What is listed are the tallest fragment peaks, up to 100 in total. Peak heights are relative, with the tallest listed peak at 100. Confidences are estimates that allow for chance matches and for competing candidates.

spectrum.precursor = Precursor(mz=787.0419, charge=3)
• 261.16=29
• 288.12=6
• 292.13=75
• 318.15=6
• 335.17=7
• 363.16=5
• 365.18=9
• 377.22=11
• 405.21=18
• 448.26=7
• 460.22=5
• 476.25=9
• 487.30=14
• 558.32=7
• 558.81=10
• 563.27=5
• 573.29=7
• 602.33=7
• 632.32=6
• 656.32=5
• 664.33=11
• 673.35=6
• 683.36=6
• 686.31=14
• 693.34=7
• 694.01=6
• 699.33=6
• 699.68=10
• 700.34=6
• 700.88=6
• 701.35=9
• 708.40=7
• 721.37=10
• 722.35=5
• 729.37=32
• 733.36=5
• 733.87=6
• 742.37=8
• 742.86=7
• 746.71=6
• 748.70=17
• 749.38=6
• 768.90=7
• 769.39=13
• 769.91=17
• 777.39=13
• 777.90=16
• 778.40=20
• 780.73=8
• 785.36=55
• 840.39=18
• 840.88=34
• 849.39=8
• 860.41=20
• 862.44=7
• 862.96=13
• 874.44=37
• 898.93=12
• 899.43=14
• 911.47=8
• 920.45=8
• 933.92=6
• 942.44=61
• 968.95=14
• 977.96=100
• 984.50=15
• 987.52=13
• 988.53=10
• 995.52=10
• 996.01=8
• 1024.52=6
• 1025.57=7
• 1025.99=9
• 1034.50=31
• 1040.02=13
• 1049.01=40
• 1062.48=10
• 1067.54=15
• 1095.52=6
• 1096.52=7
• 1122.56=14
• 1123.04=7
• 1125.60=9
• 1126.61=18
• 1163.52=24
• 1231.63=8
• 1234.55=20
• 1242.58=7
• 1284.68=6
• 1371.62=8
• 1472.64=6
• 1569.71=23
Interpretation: SGFIASVQPTHATSDMPWAEAR (0.99)
Elemental formula: C103H155N29O33S; Error: -1.0 ppm; Explained intensity: 50%; Backbone bonds with an ion: 14 of 21; Measured neutral mass: 2358.104 Da
Assigned peaks: 632.32 y_5 | 729.37 y_6 +P | 365.18 y_6++ | 860.41 y_7 +M | 1062.48 y_9 +SD | 1163.52 y_10 +T | 1234.55 y_11 +A | 1371.62 y_12 +H | 686.31 y_12++ | 1472.64 y_13 +T | 1569.71 y_14 +P | 785.36 y_14++ | 849.39 y_15++ +Q | 898.93 y_16++ +V | 942.44 y_17++ +S | 977.96 y_18++ +A | 1034.50 y_19++ +I | 292.13 b_3 +SGF | 405.21 b_4 +I | 476.25 b_5 +A | 840.39 y_15-H2O++ | 840.88 y_15-NH3++ | 933.92 y_17-NH3++ | 968.95 y_18-H2O++ | 1025.99 y_19-NH3++ | 377.22 a_4 | 448.26 a_5 | 899.43 y_16++ iso1
Looks chimeric with: LFEQDWHAVDKISGQDQALR, 3+, precursor 786.06. Ions: 261.16 b_2 | 487.30 y_4 | 602.33 y_5 | 874.44 y_8 | 987.52 y_9

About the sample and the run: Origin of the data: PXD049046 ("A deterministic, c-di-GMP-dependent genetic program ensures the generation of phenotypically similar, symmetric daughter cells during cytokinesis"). Sampled organism(s): Myxococcus xanthus. Experimental condition: material: cells; treatment: biotin 100 µM and cephalexin 35 µg/ml; time: 4 h; medium: 1% CTT liquid medium; extract: streptavidin enrichment of biotinylated proteins, on-bead tryptic digest. Digestion was done with trypsin. Fragment spectra were generated by HCD and measured on Orbitrap Exploris 480.